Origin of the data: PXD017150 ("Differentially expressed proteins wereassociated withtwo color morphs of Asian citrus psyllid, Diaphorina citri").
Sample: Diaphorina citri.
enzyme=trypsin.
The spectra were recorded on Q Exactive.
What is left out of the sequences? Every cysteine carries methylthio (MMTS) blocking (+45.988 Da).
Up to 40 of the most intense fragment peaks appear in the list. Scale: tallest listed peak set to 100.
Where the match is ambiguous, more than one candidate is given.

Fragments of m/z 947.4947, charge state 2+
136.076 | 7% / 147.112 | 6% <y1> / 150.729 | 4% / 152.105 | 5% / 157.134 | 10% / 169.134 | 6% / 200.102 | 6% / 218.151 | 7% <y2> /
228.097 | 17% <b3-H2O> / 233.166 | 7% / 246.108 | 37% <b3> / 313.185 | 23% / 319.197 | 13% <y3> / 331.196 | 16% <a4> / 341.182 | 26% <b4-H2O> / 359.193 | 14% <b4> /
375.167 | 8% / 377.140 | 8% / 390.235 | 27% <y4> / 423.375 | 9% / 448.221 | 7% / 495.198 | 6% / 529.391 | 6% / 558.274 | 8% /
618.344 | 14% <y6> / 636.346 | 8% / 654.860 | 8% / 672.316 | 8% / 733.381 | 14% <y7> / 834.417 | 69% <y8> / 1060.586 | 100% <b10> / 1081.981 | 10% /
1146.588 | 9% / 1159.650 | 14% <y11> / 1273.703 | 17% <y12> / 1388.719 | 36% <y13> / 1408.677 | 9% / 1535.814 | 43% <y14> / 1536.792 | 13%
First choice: SGTIFDNVLITDDIATAK
Conf.: 0.99
Error: +0.9 ppm
Protein match: Calreticulin (LOC103507061, A0A3Q0IT49)
Neutral mass: 1892.975 Da
Order not shown by the fragments: S1-T3, V8-I10, D13-I14